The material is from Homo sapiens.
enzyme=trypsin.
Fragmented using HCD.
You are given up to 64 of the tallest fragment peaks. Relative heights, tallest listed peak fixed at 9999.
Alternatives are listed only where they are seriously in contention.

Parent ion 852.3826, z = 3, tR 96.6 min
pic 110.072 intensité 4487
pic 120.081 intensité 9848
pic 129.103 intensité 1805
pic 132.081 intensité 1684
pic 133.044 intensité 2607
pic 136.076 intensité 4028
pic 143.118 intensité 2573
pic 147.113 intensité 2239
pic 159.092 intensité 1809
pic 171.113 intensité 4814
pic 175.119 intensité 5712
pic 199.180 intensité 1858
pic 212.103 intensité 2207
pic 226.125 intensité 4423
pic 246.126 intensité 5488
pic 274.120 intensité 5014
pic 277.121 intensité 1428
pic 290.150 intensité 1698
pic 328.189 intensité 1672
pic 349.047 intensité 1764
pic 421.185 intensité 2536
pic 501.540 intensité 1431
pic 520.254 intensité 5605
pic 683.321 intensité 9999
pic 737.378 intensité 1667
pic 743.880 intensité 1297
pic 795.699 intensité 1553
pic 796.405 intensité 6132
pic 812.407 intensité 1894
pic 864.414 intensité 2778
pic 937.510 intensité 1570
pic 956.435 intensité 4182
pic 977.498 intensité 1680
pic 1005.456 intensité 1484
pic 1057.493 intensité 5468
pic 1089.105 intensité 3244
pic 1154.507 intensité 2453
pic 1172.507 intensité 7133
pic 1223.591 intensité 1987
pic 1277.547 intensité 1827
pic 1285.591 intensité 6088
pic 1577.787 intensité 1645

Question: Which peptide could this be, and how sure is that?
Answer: SWSYGQFEDGILDTC[Carbamidomethyl]LYVMDR (confident)

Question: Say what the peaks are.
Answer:
- 175.119: y1+
- 290.150: y2+
- 421.185: y3+
- 520.254: y4+
- 683.321: y5+
- 796.405: y6+
- 956.435: y7+
- 1057.493: y8+
- 1172.507: y9+
- 1285.591: y10+
- 274.120: b2+
- 1154.507: y9-H2O+
- 246.126: a2+
- 143.118: int. GI-CO
- 171.113: int. GI
- 277.121: int. FE
- 120.081: imm(F)
- 133.044: imm(C(cam))
- 136.076: imm(Y)
- 159.092: imm(W)

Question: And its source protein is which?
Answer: Coagulation factor XIII A chain (F13A1, P00488), residues 225 to 245.